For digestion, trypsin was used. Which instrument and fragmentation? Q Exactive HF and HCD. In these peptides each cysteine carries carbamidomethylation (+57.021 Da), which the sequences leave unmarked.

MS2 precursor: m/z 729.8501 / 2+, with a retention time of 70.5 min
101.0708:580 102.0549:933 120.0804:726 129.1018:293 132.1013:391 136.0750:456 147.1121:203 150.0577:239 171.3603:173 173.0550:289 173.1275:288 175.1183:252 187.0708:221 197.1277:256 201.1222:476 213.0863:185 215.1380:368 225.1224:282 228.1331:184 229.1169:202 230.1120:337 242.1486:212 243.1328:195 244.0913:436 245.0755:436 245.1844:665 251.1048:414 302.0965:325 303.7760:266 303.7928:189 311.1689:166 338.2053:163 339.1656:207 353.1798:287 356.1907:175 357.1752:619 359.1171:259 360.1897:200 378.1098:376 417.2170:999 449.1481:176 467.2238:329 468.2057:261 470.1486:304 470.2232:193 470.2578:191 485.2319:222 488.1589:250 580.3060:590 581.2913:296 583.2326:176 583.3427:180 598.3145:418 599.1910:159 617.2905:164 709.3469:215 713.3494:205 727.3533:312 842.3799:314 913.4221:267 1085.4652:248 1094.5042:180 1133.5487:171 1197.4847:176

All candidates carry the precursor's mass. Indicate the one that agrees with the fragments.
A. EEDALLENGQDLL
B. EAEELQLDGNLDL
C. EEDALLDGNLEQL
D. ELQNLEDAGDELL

Candidate D. Matches (b and y ions) = 2 for A, 1 for B, 1 for C and 9 for D.

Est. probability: 0.99
Explained peaks: 102.0549 a1; 245.1844 y2; 357.1752 internal NLE; 580.3060 b5-H2O; 101.0708 Q immonium; 244.0913 internal DAG; 598.3145 b5; 132.1013 y1; 215.1380 a2; 467.2238 b4-H2O; 302.0965 internal GDE; 842.3799 b7; 727.3533 b6; 581.2913 b5-NH3; 353.1798 b3-H2O; 225.1224 b2-H2O; 913.4221 b8; 468.2057 b4-NH3; 359.1171 internal DAGD; 1085.4652 b10; 485.2319 b4; 709.3469 b6-H2O; 339.1656 internal NLE-H2O; 243.1328 b2; 1197.4847 b11-NH3; 356.1907 internal LQN